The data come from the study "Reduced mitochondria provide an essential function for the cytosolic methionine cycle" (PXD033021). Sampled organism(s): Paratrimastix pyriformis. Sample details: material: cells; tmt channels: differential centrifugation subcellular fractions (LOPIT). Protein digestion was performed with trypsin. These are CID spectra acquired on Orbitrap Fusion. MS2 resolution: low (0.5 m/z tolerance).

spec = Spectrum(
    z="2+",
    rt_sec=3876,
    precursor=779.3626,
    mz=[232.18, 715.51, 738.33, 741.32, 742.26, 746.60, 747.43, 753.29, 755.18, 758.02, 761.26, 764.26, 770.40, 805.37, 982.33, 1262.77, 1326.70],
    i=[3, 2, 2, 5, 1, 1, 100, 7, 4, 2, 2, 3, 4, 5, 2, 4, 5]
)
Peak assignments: 232.18 = y2; 753.29 = y7; 805.37 = b6; 1326.70 = b11; 770.40 = precursor-H2O++
Best hit: [TMT6plex]-M[Oxidation]AQGGDFTTGDGR
Posterior probability: 90%
Also possible: nothing close
Mods: a TMT 6/10/11-plex tag on the N-terminus and oxidation on M1; Calculated mass: 1556.7092 Da; Share of listed intensity explained: 16%; Taxon: Paratrimastix pyriformis; Precursor neutral mass: 1556.711 Da; Termini: one end was not made by the enzyme; Residues whose order the peaks leave open: M1-D6, F7-D11, G12-R13